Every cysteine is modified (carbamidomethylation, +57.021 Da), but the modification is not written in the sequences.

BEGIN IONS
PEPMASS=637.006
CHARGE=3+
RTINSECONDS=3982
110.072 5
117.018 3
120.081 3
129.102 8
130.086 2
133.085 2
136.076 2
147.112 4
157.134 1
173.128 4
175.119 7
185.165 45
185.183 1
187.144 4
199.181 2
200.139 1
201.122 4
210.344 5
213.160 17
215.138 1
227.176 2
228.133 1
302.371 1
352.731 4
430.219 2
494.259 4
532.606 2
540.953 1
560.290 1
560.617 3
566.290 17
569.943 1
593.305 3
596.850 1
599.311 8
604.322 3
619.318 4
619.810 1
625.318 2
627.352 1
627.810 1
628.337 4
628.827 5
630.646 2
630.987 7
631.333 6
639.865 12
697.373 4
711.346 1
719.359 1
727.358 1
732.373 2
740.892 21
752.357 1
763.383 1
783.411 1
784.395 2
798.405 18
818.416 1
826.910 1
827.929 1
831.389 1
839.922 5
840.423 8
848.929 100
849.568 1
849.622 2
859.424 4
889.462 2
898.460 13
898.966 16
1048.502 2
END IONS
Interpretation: IVTDSDSKTEELRFLR
How sure: 0.99
PTMs: none; Molecular formula: C82H137N23O29; Bonds covered: 8 of 15; Protein: STE20-like serine/threonine-protein kinase (SLK, Q9H2G2); Location: 812-827; Order not fixed by the main ion series: S7-E11, L12-L15
Peak annotations: imm. F (120.081), int. VT-28 (173.128), y1 (175.119), a2 (185.165), int. VT (201.122), b2 (213.160), y5^2 (352.731), y13^3 (532.606), y14^3 (566.290), y15^3 (599.311), precursor-17^3 (631.333), y10^2 (639.865), y11^2 (697.373), y12-17^2 (732.373), y12^2 (740.892), y13^2 (798.405), y14-18^2 (839.922), y14-17^2 (840.423), y14^2 (848.929), y15-18^2 (889.462), y15^2 (898.460), y15^2+i (898.966)

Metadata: The sample material stems from Homo sapiens. Conditions of this sample: material: cultured breast cancer cells. Protease for the digest: trypsin. Tandem mass spectra were obtained by HCD.